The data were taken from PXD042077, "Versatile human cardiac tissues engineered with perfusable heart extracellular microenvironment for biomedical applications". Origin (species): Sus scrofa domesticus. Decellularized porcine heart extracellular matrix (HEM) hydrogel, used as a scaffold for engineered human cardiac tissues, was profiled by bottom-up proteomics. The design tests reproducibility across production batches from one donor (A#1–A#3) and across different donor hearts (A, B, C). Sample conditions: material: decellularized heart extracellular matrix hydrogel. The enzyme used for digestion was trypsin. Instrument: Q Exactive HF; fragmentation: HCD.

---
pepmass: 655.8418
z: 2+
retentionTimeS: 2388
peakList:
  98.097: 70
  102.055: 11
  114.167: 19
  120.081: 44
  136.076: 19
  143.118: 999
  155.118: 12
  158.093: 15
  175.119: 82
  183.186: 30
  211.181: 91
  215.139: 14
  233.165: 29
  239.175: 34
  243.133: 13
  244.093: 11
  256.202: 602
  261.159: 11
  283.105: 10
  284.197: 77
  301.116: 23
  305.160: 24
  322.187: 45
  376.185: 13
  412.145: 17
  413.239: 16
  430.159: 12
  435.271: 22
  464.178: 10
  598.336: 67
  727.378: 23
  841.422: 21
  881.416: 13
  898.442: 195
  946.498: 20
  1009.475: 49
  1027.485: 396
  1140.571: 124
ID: (cam)-LIEGNEYIFR
Match probability: 45%
Competing matches: (cam)-LLEGNEYIFR 45%
The sequence fits with Ile and with Leu.
Peak labels (first sequence): 143.118 (a1), 256.202 (a2), 1027.485 (y8), 898.442 (y7), 1140.571 (y9), 175.119 (y1), 284.197 (b2), 598.336 (y4), 1009.475 (y8-H2O), 322.187 (y2), 120.081 (imm F), 233.165 (internal IF-CO), 305.160 (y2-NH3), 727.378 (y5), 301.116 (internal EGN), 435.271 (y3), 841.422 (y6), 136.076 (imm Y), 413.239 (b3), 158.093 (y1-NH3), 215.139 (internal IE-CO), 881.416 (y7-NH3), 243.133 (internal IE), 430.159 (internal EGNE), 102.055 (imm E), 244.093 (internal NE), 261.159 (internal IF), 283.105 (internal EGN-H2O), 464.178 (internal GNEY)